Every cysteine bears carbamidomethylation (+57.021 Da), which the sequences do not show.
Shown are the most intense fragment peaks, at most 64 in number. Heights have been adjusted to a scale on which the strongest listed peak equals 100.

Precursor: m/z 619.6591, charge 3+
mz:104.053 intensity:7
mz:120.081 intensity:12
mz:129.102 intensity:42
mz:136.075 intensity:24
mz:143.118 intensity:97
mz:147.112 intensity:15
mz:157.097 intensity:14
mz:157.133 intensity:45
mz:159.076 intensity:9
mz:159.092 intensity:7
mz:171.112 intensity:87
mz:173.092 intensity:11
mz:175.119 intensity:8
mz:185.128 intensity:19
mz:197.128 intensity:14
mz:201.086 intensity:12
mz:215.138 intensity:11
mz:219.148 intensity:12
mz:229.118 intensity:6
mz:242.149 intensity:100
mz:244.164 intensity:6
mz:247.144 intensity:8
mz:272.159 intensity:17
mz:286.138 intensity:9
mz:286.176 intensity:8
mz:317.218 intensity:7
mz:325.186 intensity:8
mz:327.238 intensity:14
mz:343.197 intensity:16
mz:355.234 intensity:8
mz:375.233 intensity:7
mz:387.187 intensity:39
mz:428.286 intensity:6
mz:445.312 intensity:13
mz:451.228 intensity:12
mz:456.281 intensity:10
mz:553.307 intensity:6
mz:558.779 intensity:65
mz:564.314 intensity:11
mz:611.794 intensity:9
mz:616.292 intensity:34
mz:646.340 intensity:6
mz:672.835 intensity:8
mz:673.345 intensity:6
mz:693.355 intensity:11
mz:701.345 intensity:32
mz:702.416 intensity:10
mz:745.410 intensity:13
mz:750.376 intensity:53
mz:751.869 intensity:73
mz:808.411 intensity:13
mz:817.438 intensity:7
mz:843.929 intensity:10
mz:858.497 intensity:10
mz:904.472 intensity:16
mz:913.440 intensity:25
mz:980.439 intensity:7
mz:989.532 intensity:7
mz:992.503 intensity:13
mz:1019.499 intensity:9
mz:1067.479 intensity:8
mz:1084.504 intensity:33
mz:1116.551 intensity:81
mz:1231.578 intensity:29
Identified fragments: 147.112 -> y1; 317.218 -> y3; 445.312 -> y4; 702.416 -> y7; 817.438 -> y8; 904.472 -> y9; 1019.499 -> y10; 1116.551 -> y11; 558.779 -> y11^2+; 1231.578 -> y12; 616.292 -> y12^2+; 672.835 -> y13^2+; 701.345 -> y14^2+; 751.869 -> y15^2+; 808.411 -> y16^2+; 843.929 -> y17^2+; 171.112 -> b2; 242.149 -> b3; 355.234 -> b4; 456.281 -> b5; 129.102 -> y1-H2O; 428.286 -> y4-NH3; 272.159 -> y5-NH3^2+; 343.197 -> y7-NH3^2+; 143.118 -> a2; 327.238 -> a4; 157.133 -> int(LA-CO); 159.076 -> int(TG); 185.128 -> int(LA); 197.128 -> int(IT-H2O); 215.138 -> int(IT); 229.118 -> int(ID); 286.138 -> int(GID); 286.176 -> int(AIT); 387.187 -> int(TGID)
Proposed peptide: GLAITGIDPDSDAADKGIK [high, 99%]
Formula: C79H133N21O30 | Theoretical neutral mass: 1855.9527 Da | Matched intensity: 73% | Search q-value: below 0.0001 | Precursor neutral mass: 1855.955 Da

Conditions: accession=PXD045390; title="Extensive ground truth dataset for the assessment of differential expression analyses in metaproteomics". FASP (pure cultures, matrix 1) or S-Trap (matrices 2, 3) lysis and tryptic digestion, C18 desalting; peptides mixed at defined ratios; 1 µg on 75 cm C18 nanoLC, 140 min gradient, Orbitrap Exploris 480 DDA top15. The protein sample was treated with trypsin for digestion. Spectra were acquired by HCD fragmentation; the instrument was Orbitrap Exploris 480.